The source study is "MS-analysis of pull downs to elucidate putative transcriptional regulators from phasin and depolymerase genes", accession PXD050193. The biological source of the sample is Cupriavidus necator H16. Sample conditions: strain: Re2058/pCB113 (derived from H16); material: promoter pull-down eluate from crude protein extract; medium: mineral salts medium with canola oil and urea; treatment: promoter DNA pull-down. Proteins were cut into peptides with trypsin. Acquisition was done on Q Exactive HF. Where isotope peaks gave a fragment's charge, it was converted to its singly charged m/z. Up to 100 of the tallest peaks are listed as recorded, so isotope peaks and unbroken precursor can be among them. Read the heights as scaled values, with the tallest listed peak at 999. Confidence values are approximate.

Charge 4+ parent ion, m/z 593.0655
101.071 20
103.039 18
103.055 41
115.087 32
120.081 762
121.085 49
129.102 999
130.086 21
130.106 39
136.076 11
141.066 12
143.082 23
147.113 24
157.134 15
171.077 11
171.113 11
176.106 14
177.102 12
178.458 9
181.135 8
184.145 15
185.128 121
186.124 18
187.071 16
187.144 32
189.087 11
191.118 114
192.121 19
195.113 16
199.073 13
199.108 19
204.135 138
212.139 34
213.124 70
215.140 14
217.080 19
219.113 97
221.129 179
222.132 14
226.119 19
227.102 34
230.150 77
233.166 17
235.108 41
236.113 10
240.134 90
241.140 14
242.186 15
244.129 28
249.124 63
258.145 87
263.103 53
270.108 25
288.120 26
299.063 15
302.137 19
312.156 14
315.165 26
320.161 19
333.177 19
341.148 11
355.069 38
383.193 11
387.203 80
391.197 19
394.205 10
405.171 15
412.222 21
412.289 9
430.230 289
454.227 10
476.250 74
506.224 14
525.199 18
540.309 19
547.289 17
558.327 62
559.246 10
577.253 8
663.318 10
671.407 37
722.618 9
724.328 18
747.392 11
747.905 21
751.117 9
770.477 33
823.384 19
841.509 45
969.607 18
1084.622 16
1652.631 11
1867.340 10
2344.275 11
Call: [+57.0215]-VTFAADTLFDFDKAVLKPEGK (moderate, 75%)
Fragment ions: 129.102 a_1 | 120.081 F immonium | 430.230 y_4 | 221.129 TF-CO internal | 204.135 y_2 | 191.118 FA-CO internal | 219.113 FA internal | 240.134 b_2-H2O | 258.145 b_2 | 387.203 b_3-H2O | 230.150 a_2 | 476.250 b_4 | 249.124 TF internal | 558.327 y_5 | 263.103 FD internal | 121.085 F immonium+i | 841.509 y_8 | 235.108 FD-CO internal | 130.106 a_1+i | 671.407 y_6 | 227.102 PE internal | 770.477 y_7 | 187.144 TL-CO internal | 115.087 AA-CO internal | 244.129 DK internal | 315.165 y_3-H2O | 288.120 ADT internal | 270.108 ADT-H2O internal | 147.113 y_1 | 143.082 AA internal | 412.222 y_4-H2O | 130.086 y_1-NH3 | 333.177 y_3 | 199.108 PE-CO internal | 217.080 DT internal | 192.121 FA-CO internal+i | 540.309 y_5-H2O | 391.197 FDK internal | 320.161 TFA internal | 186.124 y_2-H2O | 969.607 y_9 | 525.199 FDFD internal | 547.289 b_5 | 187.071 AD internal | 1084.622 y_10 | 242.186 LK internal | 506.224 DFDK internal | 222.132 TF-CO internal+i | 215.140 TL internal | 241.140 b_2-H2O+i | 199.073 DT-H2O internal | 171.113 AV internal | 747.392 y_13^2 | 189.087 DT-CO internal | 236.113 FD-CO internal+i | 412.289 KAVL internal